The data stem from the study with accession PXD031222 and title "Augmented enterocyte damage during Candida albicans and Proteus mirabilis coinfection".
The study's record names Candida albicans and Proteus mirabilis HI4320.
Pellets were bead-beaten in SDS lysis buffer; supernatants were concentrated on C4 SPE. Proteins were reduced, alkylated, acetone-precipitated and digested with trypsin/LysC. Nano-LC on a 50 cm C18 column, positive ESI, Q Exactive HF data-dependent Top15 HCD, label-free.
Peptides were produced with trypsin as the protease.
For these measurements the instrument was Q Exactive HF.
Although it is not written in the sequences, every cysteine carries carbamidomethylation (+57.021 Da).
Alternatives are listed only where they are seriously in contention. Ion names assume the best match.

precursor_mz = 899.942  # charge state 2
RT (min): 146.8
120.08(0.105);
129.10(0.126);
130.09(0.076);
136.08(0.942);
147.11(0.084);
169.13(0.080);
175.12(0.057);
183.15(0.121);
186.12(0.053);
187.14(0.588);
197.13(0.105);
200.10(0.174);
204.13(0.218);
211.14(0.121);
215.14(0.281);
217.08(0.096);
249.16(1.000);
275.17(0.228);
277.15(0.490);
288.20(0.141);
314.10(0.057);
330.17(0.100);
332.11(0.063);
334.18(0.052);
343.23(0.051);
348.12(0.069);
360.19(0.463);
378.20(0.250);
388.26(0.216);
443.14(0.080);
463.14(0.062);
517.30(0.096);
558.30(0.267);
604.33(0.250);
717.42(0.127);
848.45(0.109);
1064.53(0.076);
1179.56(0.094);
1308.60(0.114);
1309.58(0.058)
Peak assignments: 129.10: y1-H2O; 130.09: y1-NH3; 136.08: immonium Y; 147.11: y1; 186.12: y2-H2O; 187.14: IT-CO internal; 197.13: IT-H2O internal; 204.13: y2; 215.14: IT internal; 217.08: SE internal; 249.16: a2; 275.17: y3; 277.15: b2; 314.10: EDS-H2O internal; 330.17: LSE internal; 332.11: EDS internal; 348.12: SEM internal; 360.19: b3-H2O; 378.20: b3; 388.26: y4; 517.30: y5; 604.33: y6; 717.42: y7; 848.45: y8; 1064.53: y10; 1179.56: y11; 1308.60: y12
Peptide call: YITIEDSEMLSELAGK (99%)
PTMs: none | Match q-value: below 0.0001 | Taxon: Proteus mirabilis | Neutral mass: 1797.869 Da | Order taken from the database: Y1-I2, S7-E8